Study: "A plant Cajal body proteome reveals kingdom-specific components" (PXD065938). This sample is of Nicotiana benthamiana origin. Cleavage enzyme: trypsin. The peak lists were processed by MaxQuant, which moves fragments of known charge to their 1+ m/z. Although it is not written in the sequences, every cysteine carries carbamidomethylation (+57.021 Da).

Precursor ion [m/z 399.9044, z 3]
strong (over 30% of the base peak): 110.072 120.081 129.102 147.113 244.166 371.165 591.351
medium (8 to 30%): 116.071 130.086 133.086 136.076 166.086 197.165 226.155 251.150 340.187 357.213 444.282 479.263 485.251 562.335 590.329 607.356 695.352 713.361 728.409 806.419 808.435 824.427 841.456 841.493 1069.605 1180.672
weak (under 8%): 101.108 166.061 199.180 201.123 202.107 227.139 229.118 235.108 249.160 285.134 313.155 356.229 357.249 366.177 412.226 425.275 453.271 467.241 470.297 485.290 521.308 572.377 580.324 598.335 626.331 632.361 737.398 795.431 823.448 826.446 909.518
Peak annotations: [(244.166, "y2"), (120.081, "immonium F"), (129.102, "y1-H2O"), (110.072, "immonium H"), (147.113, "y1"), (591.351, "y5"), (728.409, "y6"), (226.155, "y2-H2O"), (607.356, "b5"), (824.427, "b7-NH3"), (130.086, "y1-NH3"), (841.456, "b7"), (340.187, "b3-NH3"), (590.329, "b5-NH3"), (1069.605, "y9"), (841.493, "y7"), (444.282, "y4"), (251.150, "internal-IH"), (357.213, "b3"), (479.263, "internal-LDIH"), (485.251, "internal-IHFS"), (412.226, "b7-H2O²⁺"), (201.123, "internal-SI"), (453.271, "b4-NH3"), (470.297, "b4"), (101.108, "a1"), (366.177, "internal-DIH"), (737.398, "b6-NH3"), (229.118, "internal-LD"), (357.249, "y3"), (285.134, "internal-HF"), (227.139, "y2-NH3"), (823.448, "b7-H2O"), (235.108, "internal-FS")]
Likeliest peptide: KLDIHFSIPK
P(correct): 99%
Modifications: none
Molecular formula: C57H92N14O14
Theoretical neutral mass: 1196.6917 Da
Precursor mass error: -0.3 ppm
Share of listed intensity explained: 72%
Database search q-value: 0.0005